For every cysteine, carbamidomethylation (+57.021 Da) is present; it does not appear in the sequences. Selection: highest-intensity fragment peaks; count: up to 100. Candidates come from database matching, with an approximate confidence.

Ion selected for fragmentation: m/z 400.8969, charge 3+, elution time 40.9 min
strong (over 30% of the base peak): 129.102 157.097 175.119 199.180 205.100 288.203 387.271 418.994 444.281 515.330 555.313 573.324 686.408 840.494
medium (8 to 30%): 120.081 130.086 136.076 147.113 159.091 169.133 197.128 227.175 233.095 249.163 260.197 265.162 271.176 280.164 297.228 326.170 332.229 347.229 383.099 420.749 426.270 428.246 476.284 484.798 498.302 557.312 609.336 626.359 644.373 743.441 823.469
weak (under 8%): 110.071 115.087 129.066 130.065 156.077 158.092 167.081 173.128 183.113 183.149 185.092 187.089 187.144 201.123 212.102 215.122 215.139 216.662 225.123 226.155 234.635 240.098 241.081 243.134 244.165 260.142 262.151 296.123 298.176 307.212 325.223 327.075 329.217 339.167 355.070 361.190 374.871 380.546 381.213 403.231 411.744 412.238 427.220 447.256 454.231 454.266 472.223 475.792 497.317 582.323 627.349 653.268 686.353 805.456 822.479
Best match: TMKPVEQVLR
Reliability: high
Elemental formula: C52H93N15O15S
Explained intensity: 34%
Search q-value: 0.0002
Precursor neutral mass: 1199.669 Da
Marked peaks: {"y1-NH3": 158.092, "y1": 175.119, "a2": 205.100, "b2": 233.095, "y2-NH3": 271.176, "y2": 288.203, "int. KPV": 325.223, "int. PVE": 326.170, "b3": 361.190, "y3": 387.271, "y7-H2O²⁺": 411.744, "y7-NH3²⁺": 412.238, "y7²⁺": 420.749, "int. PVEQ": 454.231, "int. KPVE": 454.266, "y8-H2O²⁺": 475.792, "y8-NH3²⁺": 476.284, "y8²⁺": 484.798, "y4-H2O": 497.317, "y4-NH3": 498.302, "y4": 515.330, "b5": 557.312, "y5-H2O": 626.359, "y5-NH3": 627.349, "y5": 644.373, "b6": 686.353, "y6": 743.441, "y7-H2O": 822.479, "y7-NH3": 823.469, "y7": 840.494}

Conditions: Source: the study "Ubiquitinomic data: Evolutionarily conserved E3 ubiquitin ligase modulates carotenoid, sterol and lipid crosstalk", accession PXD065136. The sample under study is from Phaffia rhodozyma. Conditions of this sample: strain: CBS 6938; genotype: wild type; material: cells; time: 12 h culture; extract: K-ε-GG ubiquitin remnant peptide enrichment. The digesting enzyme was trypsin. Recorded with HCD fragmentation (instrument: Q Exactive HF-X).